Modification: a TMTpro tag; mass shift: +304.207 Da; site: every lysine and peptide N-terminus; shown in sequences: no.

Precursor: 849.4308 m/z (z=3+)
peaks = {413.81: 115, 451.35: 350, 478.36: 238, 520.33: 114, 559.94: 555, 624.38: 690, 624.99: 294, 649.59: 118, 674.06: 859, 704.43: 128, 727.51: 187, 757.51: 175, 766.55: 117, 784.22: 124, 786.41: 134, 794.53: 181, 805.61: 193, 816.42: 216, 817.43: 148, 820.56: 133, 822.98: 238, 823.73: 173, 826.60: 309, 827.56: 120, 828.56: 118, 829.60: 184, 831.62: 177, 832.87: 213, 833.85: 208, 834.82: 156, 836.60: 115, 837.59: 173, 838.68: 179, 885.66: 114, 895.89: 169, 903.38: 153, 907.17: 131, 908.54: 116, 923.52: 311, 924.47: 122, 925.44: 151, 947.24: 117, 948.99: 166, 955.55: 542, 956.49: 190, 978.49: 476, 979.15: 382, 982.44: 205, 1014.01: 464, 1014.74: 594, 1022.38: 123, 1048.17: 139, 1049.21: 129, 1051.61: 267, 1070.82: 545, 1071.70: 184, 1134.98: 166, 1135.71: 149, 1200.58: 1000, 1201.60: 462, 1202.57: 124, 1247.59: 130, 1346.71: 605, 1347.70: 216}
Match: GFAFVEYEVPEAAQLALEQM
Posterior probability: 90%
Next best: none
Mods: only the fixed ones; Chemical formula: C111[13C]7H177N23[15N]2O35S; Bond coverage: 11 of 19; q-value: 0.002; Source protein: Poly(U)-binding-splicing factor PUF60 (PUF60, Q9UHX1); Protein's organism: Homo sapiens; Specificity: one end was not made by the enzyme; Residues whose order the peaks leave open: G1-F4, P10-A12, A13-Q14, E18-M20
Annotation: 520.33: y4 | 704.43: y6 | 903.38: y8 | 1200.58: y11 | 727.51: b4 | 826.60: b5 | 955.55: b6 | 559.94: b7(2+) | 1247.59: b8 | 624.38: b8(2+) | 1346.71: b9 | 674.06: b9(2+) | 978.49: b15(2+) | 1014.01: b16(2+) | 1070.82: b17(2+) | 827.56: b5 isotope | 1201.60: y11 isotope | 1347.70: b9 isotope

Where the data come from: Sample from Homo sapiens. HEK293T cells were subjected to Torin1 treatment or withdrawal of single amino acids, and newly synthesized proteins were labelled with azidohomoalanine, enriched on streptavidin and quantified by TMTpro 16plex. Experimental condition: strain: HEK293T; material: cultured cells; extract: AHA-labelled newly synthesized proteins, streptavidin enrichment. Digestion was done with trypsin. Acquisition: CID on Orbitrap Fusion Lumos. Expect fragment mass errors of up to 0.5 m/z.